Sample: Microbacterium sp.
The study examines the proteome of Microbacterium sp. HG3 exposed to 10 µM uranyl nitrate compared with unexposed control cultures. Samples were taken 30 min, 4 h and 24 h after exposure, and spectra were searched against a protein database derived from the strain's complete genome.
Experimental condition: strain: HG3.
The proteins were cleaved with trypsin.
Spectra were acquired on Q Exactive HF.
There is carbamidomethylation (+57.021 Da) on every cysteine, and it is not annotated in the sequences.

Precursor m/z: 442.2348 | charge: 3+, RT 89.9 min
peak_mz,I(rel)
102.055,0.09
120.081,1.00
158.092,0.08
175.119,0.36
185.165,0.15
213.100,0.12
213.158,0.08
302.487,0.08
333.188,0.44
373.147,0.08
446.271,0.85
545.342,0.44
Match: FGADEFLVLSAR [90%]
Calculated monoisotopic mass: 1323.6823 Da
Backbone bonds with an ion: 4 of 11
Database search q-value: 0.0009
Protein match: Co-chaperone GroES (groES, A0ACD4B8W6)
Stretches of unproven order: F1-L7, S10-A11
Ions assigned:
y1+ +R: 175.119
y3+ +SA: 333.188
y4+ +L: 446.271
y5+ +V: 545.342
y1-NH3+: 158.092
b4-H2O+: 373.147
internal LV-CO: 185.165
internal LV: 213.158
immonium E: 102.055
immonium F: 120.081